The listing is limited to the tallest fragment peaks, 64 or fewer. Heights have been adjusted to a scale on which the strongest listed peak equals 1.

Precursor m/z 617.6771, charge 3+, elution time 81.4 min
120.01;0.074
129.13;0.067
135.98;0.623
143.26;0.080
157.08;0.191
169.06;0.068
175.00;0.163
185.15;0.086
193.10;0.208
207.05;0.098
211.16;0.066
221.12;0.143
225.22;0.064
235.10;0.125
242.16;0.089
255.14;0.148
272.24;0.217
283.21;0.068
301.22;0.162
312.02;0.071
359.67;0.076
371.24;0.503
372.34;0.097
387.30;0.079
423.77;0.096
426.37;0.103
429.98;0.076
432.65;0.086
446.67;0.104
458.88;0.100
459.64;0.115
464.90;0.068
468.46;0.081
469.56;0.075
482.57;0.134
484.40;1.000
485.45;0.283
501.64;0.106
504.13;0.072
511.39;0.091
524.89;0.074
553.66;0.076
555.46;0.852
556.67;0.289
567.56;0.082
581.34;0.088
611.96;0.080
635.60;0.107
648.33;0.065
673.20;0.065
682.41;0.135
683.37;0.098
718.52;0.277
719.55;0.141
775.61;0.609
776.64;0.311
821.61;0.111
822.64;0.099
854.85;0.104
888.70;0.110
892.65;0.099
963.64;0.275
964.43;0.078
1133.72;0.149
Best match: GSDIAHTPLALGYALVPR 99%
PTMs: none
Theoretical neutral mass: 1850.0050 Da
Precursor mass error: +2.4 ppm
Share of listed intensity explained: 59%
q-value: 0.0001
Assigned peaks: 135.98 Imm-Y | 242.16 b3-H2O | 272.24 y2 | 371.24 y3 | 372.34 y3 M+1 | 426.37 b5-H2O | 482.57 b10²⁺ | 484.40 y4 | 485.45 y4 M+1 | 555.46 y5 | 567.56 b12²⁺ | 581.34 b6 | 611.96 precursor-H2O³⁺ | 682.41 b7 | 718.52 y6 | 719.55 y6 M+1 | 775.61 y7 | 776.64 y7 M+1 | 888.70 y8 | 892.65 b9 | 963.64 b10 | 1133.72 b12

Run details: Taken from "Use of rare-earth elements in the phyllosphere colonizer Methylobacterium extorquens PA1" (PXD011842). Sample organism: Methylorubrum extorquens PA1. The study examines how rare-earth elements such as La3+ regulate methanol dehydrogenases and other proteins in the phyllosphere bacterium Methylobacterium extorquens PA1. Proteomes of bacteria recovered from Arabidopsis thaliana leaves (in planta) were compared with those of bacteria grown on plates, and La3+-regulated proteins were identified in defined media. Sample details: strain: PA1; material: bacterial cells. For digestion, trypsin was used. Mass spectrometer Orbitrap Fusion, fragmentation HCD. Fragments were measured at unit resolution, so match them within 0.5 m/z.